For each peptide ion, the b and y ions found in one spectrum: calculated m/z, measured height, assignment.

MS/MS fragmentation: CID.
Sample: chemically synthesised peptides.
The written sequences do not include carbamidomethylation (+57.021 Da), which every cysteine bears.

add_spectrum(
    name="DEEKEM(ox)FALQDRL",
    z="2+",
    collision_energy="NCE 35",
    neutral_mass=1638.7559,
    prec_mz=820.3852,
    peakList={
    288.203: (227, "y2"),
    374.119: (136, "b3"),
    403.230: (227, "y3"),
    502.214: (91, "b4"),
    531.289: (590, "y4"),
    631.257: (409, "b5"),
    633.829: (726, "y10²⁺"),
    644.373: (681, "y5"),
    698.350: (726, "y11²⁺"),
    715.410: (636, "y6"),
    754.838: (590, "b12²⁺"),
    762.872: (999, "y12²⁺"),
    778.292: (136, "b6"),
    862.478: (636, "y7"),
    925.361: (227, "b7"),
    996.398: (136, "b8"),
    1009.514: (636, "y8"),
    1109.482: (227, "b9"),
    1138.556: (772, "y9"),
    1237.541: (91, "b10"),
    1266.651: (91, "y10"),
    1352.568: (227, "b11")
}
)

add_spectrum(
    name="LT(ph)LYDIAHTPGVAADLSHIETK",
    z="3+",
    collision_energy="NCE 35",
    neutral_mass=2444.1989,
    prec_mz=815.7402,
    peakList={
    245.647: (10, "y4²⁺"),
    248.160: (230, "y2"),
    295.105: (50, "b2"),
    314.177: (50, "y5²⁺"),
    357.693: (70, "y6²⁺"),
    377.203: (90, "y3"),
    408.189: (60, "b3"),
    414.235: (100, "y7²⁺"),
    471.748: (100, "y8²⁺"),
    490.287: (100, "y4"),
    504.234: (20, "b8²⁺"),
    507.267: (170, "y9²⁺"),
    542.785: (360, "y10²⁺"),
    554.757: (70, "b9²⁺"),
    571.253: (130, "b4"),
    592.320: (110, "y11²⁺"),
    603.284: (70, "b10²⁺"),
    620.830: (130, "y12²⁺"),
    627.346: (350, "y5"),
    669.357: (659, "y13²⁺"),
    681.329: (170, "b12²⁺"),
    686.280: (200, "b5"),
    714.378: (729, "y6"),
    716.847: (30, "b13²⁺"),
    719.880: (250, "y14²⁺"),
    752.366: (450, "b14²⁺"),
    788.410: (999, "y15²⁺"),
    799.364: (190, "b6"),
    823.928: (300, "y16²⁺"),
    827.462: (290, "y7"),
    866.421: (60, "b16²⁺"),
    870.401: (50, "b7"),
    880.471: (120, "y17²⁺"),
    909.937: (210, "b17²⁺"),
    937.984: (460, "y18²⁺"),
    942.489: (420, "y8"),
    978.467: (180, "b18²⁺"),
    1007.460: (180, "b8"),
    1013.526: (340, "y9"),
    1019.516: (729, "y19²⁺"),
    1035.009: (80, "b19²⁺"),
    1076.058: (190, "y20²⁺"),
    1084.563: (420, "y10"),
    1099.530: (619, "b20²⁺"),
    1108.507: (90, "b9"),
    1150.054: (160, "b21²⁺"),
    1166.565: (60, "y21²⁺"),
    1183.632: (70, "y11"),
    1240.653: (90, "y12"),
    1262.582: (30, "b11"),
    1337.706: (300, "y13"),
    1361.650: (30, "b12"),
    1438.754: (30, "y14"),
    1503.724: (20, "b14")
}
)

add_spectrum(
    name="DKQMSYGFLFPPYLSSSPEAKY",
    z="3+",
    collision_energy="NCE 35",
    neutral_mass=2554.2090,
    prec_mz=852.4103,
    peakList={
    381.213: (20, "y3"),
    535.752: (10, "b9²⁺"),
    607.309: (40, "y5"),
    609.287: (30, "b10²⁺"),
    669.832: (999, "y12²⁺"),
    694.341: (20, "y6"),
    743.367: (110, "y13²⁺"),
    753.324: (20, "b6"),
    781.373: (20, "y7"),
    787.871: (30, "b13²⁺"),
    799.909: (10, "y14²⁺"),
    868.405: (50, "y8"),
    887.929: (20, "b15²⁺"),
    901.954: (20, "y16²⁺"),
    931.445: (10, "b16²⁺"),
    957.413: (30, "b8"),
    974.961: (20, "b17²⁺"),
    981.489: (40, "y9"),
    983.485: (20, "y17²⁺"),
    1027.001: (20, "y18²⁺"),
    1070.498: (70, "b9"),
    1088.009: (10, "b19²⁺"),
    1123.527: (60, "b20²⁺"),
    1187.575: (30, "b21²⁺"),
    1217.566: (320, "b10"),
    1220.598: (10, "y21²⁺"),
    1241.605: (50, "y11"),
    1338.658: (140, "y12"),
    1485.726: (10, "y13")
}
)

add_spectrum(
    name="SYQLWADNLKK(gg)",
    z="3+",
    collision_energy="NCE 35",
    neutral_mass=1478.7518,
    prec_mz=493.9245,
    peakList={
    251.103: (280, "b2"),
    251.671: (40, "y3²⁺"),
    261.156: (10, "y1"),
    308.692: (50, "y4²⁺"),
    366.206: (110, "y5²⁺"),
    379.161: (210, "b3"),
    389.251: (160, "y2"),
    401.725: (270, "y6²⁺"),
    502.335: (60, "y3"),
    551.306: (719, "y8²⁺"),
    610.309: (10, "b10²⁺"),
    615.336: (999, "y9²⁺"),
    616.378: (779, "y4"),
    678.325: (110, "b5"),
    696.867: (50, "y10²⁺"),
    731.405: (130, "y5"),
    749.362: (30, "b6"),
    802.442: (100, "y6"),
    864.389: (10, "b7"),
    978.432: (10, "b8"),
    988.521: (20, "y7")
}
)

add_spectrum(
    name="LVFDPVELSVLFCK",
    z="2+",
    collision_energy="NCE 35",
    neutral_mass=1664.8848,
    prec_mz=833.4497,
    peakList={
    307.143: (150, "y2"),
    360.228: (100, "b3"),
    433.744: (25, "y7²⁺"),
    454.212: (325, "y3"),
    475.255: (300, "b4"),
    498.265: (87, "y8²⁺"),
    567.296: (287, "y4"),
    572.308: (37, "b5"),
    596.326: (612, "y10²⁺"),
    653.839: (87, "y11²⁺"),
    666.364: (237, "y5"),
    671.376: (137, "b6"),
    727.373: (949, "y12²⁺"),
    753.396: (612, "y6"),
    776.908: (262, "y13²⁺"),
    800.419: (375, "b7"),
    866.480: (375, "y7"),
    913.503: (362, "b8"),
    995.523: (175, "y8"),
    1000.535: (250, "b9"),
    1094.591: (112, "y9"),
    1099.603: (125, "b10"),
    1191.644: (999, "y10"),
    1212.688: (387, "b11"),
    1306.671: (312, "y11"),
    1359.756: (112, "b12"),
    1453.740: (325, "y12"),
    1519.786: (25, "b13")
}
)

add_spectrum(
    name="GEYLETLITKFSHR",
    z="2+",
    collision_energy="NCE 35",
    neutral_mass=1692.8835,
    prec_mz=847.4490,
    peakList={
    312.178: (65, "y2"),
    350.135: (152, "b3"),
    399.210: (195, "y3"),
    463.219: (65, "b4"),
    501.298: (43, "y8²⁺"),
    546.278: (500, "y4"),
    551.822: (65, "y9²⁺"),
    592.261: (65, "b5"),
    616.343: (195, "y10²⁺"),
    648.348: (87, "b11²⁺"),
    672.885: (304, "y11²⁺"),
    674.373: (500, "y5"),
    691.864: (130, "b12²⁺"),
    693.309: (130, "b6"),
    754.417: (391, "y12²⁺"),
    760.393: (152, "b13²⁺"),
    775.421: (999, "y6"),
    806.393: (391, "b7"),
    818.938: (760, "y13²⁺"),
    888.505: (825, "y7"),
    919.477: (152, "b8"),
    1001.589: (478, "y8"),
    1020.525: (130, "b9"),
    1102.637: (478, "y9"),
    1148.620: (65, "b10"),
    1231.679: (369, "y10"),
    1295.688: (109, "b11"),
    1344.763: (87, "y11"),
    1382.720: (43, "b12"),
    1519.779: (174, "b13")
}
)

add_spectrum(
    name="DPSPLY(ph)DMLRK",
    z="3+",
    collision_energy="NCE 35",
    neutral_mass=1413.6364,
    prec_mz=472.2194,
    peakList={
    213.087: (200, "b2"),
    274.173: (80, "y4²⁺"),
    300.119: (150, "b3"),
    303.214: (10, "y2"),
    331.686: (20, "y5²⁺"),
    397.172: (20, "b4"),
    416.298: (40, "y3"),
    453.201: (60, "y6²⁺"),
    509.743: (40, "y7²⁺"),
    510.256: (40, "b5"),
    558.270: (999, "y8²⁺"),
    601.786: (539, "y9²⁺"),
    634.773: (20, "b10²⁺"),
    650.312: (40, "y10²⁺"),
    662.365: (20, "y5"),
    868.312: (10, "b7")
}
)

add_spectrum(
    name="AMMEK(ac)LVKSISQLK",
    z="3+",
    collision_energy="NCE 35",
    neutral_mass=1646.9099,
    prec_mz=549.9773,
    peakList={
    203.085: (50, "b2"),
    334.125: (10, "b3"),
    402.253: (50, "y7²⁺"),
    451.787: (30, "y8²⁺"),
    475.287: (130, "y4"),
    487.264: (60, "b8²⁺"),
    508.329: (20, "y9²⁺"),
    530.780: (40, "b9²⁺"),
    587.322: (20, "b10²⁺"),
    588.372: (40, "y5"),
    593.382: (30, "y10²⁺"),
    630.838: (10, "b11²⁺"),
    633.273: (10, "b5"),
    657.903: (100, "y11²⁺"),
    675.404: (250, "y6"),
    723.423: (999, "y12²⁺"),
    746.358: (60, "b6"),
    751.409: (40, "b13²⁺"),
    788.944: (40, "y13²⁺"),
    845.426: (170, "b7"),
    1060.553: (20, "b9")
}
)